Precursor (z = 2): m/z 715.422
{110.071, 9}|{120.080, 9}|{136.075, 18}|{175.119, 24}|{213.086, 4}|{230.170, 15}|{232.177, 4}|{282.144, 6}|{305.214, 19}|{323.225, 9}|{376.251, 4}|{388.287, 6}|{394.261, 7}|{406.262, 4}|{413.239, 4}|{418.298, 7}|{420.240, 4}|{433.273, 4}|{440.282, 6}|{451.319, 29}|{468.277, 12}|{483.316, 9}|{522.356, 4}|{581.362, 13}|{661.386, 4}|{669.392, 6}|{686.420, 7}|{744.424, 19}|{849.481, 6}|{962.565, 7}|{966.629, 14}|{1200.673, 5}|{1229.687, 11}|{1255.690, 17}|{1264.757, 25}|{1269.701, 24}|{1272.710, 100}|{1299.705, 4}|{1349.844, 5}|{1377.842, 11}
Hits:
  [TMTpro]-YLYPTTLVR, probability 0.98
Molecular formula: C62[13C]7H109N13[15N]2O17 | Monoisotopic mass: 1428.8301 Da | Bonds covered: 4 of 8 | From protein: Kinesin-like protein KIF11 (Kif11, Q6P9P6) | Location: 931-939 | Protein's organism: Mus musculus
Fragment ions:
immonium Y	136.075
y1	175.119
tag ion	305.214
internal PTTL	413.239
a1	440.282
b1	468.277
b2	581.362
y6-NH3	669.392
y6	686.420
b3	744.424
y7	849.481
y8	962.565

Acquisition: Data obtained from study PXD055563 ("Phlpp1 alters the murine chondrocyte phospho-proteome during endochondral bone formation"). Species sampled: Mus musculus. Experimental condition: material: chondrocytes; extract: total protein (unenriched); fraction: 04. Digest: trypsin. Source instrument: Orbitrap Fusion Lumos.